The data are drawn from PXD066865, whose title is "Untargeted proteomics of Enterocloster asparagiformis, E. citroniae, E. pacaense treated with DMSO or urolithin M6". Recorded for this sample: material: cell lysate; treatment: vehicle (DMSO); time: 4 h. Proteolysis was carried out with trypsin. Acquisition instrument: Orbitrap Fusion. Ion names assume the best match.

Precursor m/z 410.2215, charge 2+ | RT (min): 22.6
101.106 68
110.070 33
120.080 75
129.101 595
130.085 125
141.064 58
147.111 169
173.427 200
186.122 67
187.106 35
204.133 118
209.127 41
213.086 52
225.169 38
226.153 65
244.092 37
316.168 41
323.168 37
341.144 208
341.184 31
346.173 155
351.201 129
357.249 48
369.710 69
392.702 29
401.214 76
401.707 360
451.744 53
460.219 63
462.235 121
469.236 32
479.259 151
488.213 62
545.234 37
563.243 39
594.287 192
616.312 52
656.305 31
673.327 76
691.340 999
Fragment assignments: 147.11 (y1) | 204.13 (y2) | 351.20 (y3) | 479.26 (y4) | 594.29 (y5) | 691.34 (y6) | 346.17 (y6++) | 226.15 (b2) | 341.18 (b3) | 469.24 (b4) | 616.31 (b5) | 673.33 (b6) | 129.10 (y1-H2O) | 130.09 (y1-NH3) | 186.12 (y2-H2O) | 187.11 (y2-NH3) | 462.24 (y4-NH3) | 209.13 (b2-NH3) | 323.17 (b3-H2O) | 656.31 (b6-NH3) | 101.11 (a1) | 401.21 (p-H2O++) | 401.71 (p-NH3++) | 213.09 (internal-PD) | 244.09 (internal-DQ) | 341.14 (internal-PDQ) | 488.21 (internal-PDQF) | 545.23 (internal-PDQFG) | 120.08 (immonium F)
Proposed sequence: KPDQFGK (confidence 99%)
PTMs: none | Formula: C37H58N10O11 | Error: -0.3 ppm | Share of listed intensity explained: 86% | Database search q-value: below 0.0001 | Order not shown by the fragments: none